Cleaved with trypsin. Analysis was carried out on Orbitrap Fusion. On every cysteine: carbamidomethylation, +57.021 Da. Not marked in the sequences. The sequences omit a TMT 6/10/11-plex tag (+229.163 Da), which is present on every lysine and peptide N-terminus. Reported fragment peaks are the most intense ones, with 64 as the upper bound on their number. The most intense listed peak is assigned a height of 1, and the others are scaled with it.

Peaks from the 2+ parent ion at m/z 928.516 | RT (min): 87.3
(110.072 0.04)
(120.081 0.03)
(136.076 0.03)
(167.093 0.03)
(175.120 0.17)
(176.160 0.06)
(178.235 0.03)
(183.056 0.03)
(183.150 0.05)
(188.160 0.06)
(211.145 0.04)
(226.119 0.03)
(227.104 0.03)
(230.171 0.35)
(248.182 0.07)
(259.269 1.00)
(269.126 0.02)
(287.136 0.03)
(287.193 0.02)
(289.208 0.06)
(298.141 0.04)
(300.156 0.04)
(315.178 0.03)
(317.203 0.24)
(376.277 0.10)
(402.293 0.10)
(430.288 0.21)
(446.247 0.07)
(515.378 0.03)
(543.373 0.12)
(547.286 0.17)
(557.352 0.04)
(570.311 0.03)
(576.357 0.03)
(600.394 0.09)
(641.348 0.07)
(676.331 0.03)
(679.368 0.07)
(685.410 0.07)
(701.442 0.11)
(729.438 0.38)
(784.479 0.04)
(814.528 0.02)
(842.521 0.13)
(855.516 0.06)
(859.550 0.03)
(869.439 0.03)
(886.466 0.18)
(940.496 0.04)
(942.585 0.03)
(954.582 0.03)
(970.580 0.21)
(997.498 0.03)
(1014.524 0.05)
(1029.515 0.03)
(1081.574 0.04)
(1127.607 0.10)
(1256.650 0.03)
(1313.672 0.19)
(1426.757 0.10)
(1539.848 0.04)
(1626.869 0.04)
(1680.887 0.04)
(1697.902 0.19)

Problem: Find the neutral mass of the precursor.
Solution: It is 1855.017 Da, since (m/z − 1.00728) × 2 gives that value.

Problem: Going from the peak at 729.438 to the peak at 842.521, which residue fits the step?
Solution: The residue mass of leucine or isoleucine (L/I) is 113.084, which matches the gap of 113.083.

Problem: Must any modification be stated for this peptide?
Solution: Nope.

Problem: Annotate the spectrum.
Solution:
- 729.438: b5
- 230.171: intact tag
- 317.203: b1
- 430.288: b2
- 970.580: b7
- 1313.672: y12
- 886.466: y8
- 175.120: y1
- 547.286: y5
- 842.521: b6
- 543.373: b3
- 701.442: a5
- 402.293: a2
- 1127.607: y10
- 1426.757: y13
- 600.394: b4
- 289.208: a1
- 183.150: int. PL-CO
- 1014.524: y9
- 300.156: int. LGE
- 211.145: int. PL
- 1539.848: y14
- 997.498: y9-NH3
- 1256.650: y11
- 869.439: y8-NH3
- 226.119: int. QP
- 676.331: y6
- 515.378: a3
- 942.585: a7
- 287.136: y2-NH3
- 814.528: a6

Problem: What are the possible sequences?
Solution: SLLGEIQPLEGSVER - 99%

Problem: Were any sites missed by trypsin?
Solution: There are none.

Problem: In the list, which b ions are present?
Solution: b1, b2, b3, b4, b5, b6 and b7.